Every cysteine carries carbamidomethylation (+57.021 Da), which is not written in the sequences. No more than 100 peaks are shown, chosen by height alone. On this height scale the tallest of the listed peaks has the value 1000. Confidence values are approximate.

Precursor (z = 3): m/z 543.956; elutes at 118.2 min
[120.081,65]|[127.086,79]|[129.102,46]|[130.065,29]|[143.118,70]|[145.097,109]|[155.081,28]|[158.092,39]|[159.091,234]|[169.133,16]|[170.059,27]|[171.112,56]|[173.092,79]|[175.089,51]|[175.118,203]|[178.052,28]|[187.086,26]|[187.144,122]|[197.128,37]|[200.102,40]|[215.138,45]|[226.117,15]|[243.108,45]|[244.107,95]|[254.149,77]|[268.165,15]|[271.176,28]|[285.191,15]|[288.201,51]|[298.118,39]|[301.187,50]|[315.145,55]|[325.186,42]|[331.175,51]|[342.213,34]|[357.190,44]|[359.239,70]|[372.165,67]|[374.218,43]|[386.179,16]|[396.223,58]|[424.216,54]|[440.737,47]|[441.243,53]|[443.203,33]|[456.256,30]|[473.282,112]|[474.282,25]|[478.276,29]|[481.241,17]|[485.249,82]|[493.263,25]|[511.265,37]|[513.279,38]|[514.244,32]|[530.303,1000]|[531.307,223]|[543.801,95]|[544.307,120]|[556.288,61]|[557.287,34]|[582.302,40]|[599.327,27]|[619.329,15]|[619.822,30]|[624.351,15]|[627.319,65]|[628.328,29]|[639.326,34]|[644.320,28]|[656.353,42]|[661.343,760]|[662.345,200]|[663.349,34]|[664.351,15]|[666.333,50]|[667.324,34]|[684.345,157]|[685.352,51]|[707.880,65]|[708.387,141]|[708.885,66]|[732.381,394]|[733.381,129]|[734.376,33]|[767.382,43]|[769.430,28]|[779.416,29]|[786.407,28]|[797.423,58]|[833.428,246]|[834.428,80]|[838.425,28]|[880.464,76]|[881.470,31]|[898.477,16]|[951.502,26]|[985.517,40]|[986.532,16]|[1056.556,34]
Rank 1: LGWQAAGLTAMGNALR
Match confidence: high, 99%
Other candidates: none in contention
PTMs: none | Calculated mass: 1628.8457 Da | Intensity explained: 77% | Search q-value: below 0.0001 | From protein: Pyochelin synthetase PchE (pchE, G3XCV2) | Protein positions: 1063-1078
Interpreted peaks:
175.118 y1
288.201 y2
359.239 y3
473.282 y4
530.303 y5
661.343 y6
331.175 y6²⁺
732.381 y7
833.428 y8
171.112 b2
357.190 b3
485.249 b4
556.288 b5
627.319 b6
684.345 b7
797.423 b8
898.477 b9
158.092 y1-NH3
271.176 y2-NH3
342.213 y3-NH3
456.256 y4-NH3
513.279 y5-NH3
644.320 y6-NH3
985.517 y10-H2O
493.263 y10-H2O²⁺
1056.556 y11-H2O
666.333 b7-H2O
667.324 b7-NH3
779.416 b8-H2O
880.464 b9-H2O
951.502 b10-H2O
143.118 a2
599.327 a6
656.353 a7
769.430 a8
145.097 int TA-CO
155.081 int TA-H2O
173.092 int TA
187.144 int LT-CO
197.128 int LT-H2O
200.102 int QA
215.138 int LT
243.108 int GNA
244.107 int GW
315.145 int WQ
372.165 int GWQ
386.179 int WQA
443.203 int GWQA
159.091 immonium W
474.282 y4 13C
531.307 y5 13C
557.287 b5 13C
628.328 b6 13C
662.345 y6 13C
663.349 y6 13C2
664.351 y6 13C3
685.352 b7 13C
733.381 y7 13C
834.428 y8 13C
881.470 b9-H2O 13C

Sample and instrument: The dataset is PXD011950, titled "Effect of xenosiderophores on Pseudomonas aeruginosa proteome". The sample was prepared from Pseudomonas aeruginosa PAO1. Protease used: trypsin. The mass spectrometer used for acquisition was Q Exactive.